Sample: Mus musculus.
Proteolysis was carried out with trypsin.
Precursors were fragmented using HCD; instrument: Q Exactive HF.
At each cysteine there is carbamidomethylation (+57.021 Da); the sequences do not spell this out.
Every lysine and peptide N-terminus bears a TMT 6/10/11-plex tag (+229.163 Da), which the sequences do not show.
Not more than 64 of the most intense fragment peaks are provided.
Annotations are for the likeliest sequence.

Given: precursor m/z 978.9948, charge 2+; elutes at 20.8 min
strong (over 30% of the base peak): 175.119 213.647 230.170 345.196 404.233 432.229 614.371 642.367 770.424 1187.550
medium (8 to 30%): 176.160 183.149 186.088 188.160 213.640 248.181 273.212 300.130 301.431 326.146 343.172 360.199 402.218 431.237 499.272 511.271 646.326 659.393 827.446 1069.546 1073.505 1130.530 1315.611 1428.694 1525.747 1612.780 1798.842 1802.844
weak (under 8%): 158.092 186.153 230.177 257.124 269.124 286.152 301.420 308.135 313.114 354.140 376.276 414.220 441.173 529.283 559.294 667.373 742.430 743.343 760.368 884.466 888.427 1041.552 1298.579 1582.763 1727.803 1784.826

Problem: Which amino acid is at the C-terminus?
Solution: Arginine (R).

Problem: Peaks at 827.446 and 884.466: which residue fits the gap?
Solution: Delta = 57.020; match: glycine (G) (residue mass 57.021).

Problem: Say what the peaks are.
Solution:
y1-NH3	158.092
y1	175.119
internal QG	186.088
whole tag	230.170
internal QQ	257.124
y2-NH3	286.152
internal QGGG	300.130
y3-NH3	343.172
b1	345.196
y3	360.199
a2	404.233
b2-H2O	414.220
y4	431.237
b2	432.229
b3-H2O	511.271
b3	529.283
y5	559.294
a4	614.371
b4	642.367
y6	646.326
a5	742.430
y7-NH3	743.343
y7	760.368
b5	770.424
b6	827.446
b7	884.466
y8	888.427
a9	1041.552
b9	1069.546
y10	1073.505
y11	1130.530
y12	1187.550
y13-NH3	1298.579
y13	1315.611
y14	1428.694
y15	1525.747
y16	1612.780

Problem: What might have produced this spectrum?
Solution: DSPLQGGGQQNSQAGQR [good]

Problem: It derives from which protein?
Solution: Mitogen-activated protein kinase kinase kinase kinase 4 (Map4k4, P97820), residues 628 to 644 (other genes whose proteins hold it: 1).

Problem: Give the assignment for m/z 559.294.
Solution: The ion y5 gives the peak at m/z 559.294; it corresponds to the last 5 residues (QAGQR), charge 1+.